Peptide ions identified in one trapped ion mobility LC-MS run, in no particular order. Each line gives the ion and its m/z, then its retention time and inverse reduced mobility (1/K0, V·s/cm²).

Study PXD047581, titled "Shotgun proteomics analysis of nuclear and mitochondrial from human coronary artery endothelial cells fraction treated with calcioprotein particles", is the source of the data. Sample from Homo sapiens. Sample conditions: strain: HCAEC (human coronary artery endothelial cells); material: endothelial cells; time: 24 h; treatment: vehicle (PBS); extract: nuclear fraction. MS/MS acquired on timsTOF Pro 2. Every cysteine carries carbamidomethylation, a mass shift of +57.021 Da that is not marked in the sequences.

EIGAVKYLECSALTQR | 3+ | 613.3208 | 33.0 min | 0.879
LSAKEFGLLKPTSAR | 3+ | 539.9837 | 22.8 min | 0.879
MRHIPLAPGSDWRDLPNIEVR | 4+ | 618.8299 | 35.6 min | 0.914
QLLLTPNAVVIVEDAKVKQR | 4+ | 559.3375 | 38.5 min | 0.876
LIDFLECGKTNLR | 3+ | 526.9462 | 33.0 min | 0.833
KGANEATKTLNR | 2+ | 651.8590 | 7.2 min | 0.936
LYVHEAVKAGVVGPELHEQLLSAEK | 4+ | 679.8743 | 30.0 min | 0.987
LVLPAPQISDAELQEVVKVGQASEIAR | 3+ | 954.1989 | 48.9 min | 1.142
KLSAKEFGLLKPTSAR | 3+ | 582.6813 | 18.0 min | 0.924
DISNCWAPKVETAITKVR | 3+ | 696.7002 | 33.4 min | 0.939
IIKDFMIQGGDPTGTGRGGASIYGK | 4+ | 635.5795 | 29.0 min | 0.967
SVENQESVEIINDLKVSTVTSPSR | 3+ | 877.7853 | 38.9 min | 1.087
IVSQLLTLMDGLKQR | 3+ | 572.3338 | 45.7 min | 0.880
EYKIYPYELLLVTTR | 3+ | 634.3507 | 46.9 min | 0.818
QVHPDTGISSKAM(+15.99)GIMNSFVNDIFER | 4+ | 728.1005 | 47.7 min | 0.853
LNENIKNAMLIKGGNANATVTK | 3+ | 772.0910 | 21.0 min | 1.023
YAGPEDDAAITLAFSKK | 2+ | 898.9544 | 32.0 min | 1.137
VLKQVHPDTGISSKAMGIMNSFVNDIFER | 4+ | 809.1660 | 49.1 min | 0.910
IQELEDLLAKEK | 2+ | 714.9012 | 30.5 min | 1.031
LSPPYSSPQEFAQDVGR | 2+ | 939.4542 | 33.9 min | 1.111